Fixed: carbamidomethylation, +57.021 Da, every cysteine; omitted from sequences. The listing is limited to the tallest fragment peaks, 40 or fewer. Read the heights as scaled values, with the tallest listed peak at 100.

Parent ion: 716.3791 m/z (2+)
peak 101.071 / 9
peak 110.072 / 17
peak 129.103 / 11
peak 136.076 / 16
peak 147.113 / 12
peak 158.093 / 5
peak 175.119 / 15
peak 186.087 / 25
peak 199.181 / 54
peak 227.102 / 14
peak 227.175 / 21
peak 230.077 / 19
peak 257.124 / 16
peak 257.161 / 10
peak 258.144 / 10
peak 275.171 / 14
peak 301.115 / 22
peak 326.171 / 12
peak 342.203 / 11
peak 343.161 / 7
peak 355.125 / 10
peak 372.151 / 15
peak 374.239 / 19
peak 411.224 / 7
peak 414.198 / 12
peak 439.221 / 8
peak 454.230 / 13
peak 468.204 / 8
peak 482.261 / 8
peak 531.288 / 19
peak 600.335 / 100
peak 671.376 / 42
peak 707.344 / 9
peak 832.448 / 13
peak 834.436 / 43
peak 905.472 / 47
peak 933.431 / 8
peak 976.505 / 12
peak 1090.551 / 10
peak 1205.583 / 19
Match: LLDNAAYAPEVQK (almost certain)
Modifications: none
Calculated mass: 1430.7405 Da
Precursor mass error: +2.2 ppm
Bond coverage: 10 of 12
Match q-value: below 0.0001
Observed mass: 1430.744 Da
Identified fragments: 147.113: y1 +K; 275.171: y2 +Q; 374.239: y3 +V; 600.335: y5 +PE; 671.376: y6 +A; 834.436: y7 +Y; 905.472: y8 +A; 976.505: y9 +A; 1090.551: y10 +N; 1205.583: y11 +D; 227.175: b2 +LL; 342.203: b3 +D; 129.103: y1-H2O; 257.161: y2-H2O; 258.144: y2-NH3; 439.221: b4-NH3; 199.181: a2; 158.093: internal NA-CO; 186.087: internal NA; 227.102: internal PE; 230.077: internal DN; 257.124: internal NAA; 301.115: internal DNA; 326.171: internal PEV; 343.161: internal LDN; 372.151: internal DNAA; 414.198: internal LDNA; 454.230: internal PEVQ; 101.071: immonium Q; 136.076: immonium Y

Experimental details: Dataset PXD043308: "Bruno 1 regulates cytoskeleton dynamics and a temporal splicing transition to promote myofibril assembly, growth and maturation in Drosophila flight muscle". Organism of origin: Drosophila melanogaster. Conditions of this sample: material: flight muscle. Digestion enzyme: trypsin. Mass spectrometer: Q Exactive HF. Fragmentation method: HCD.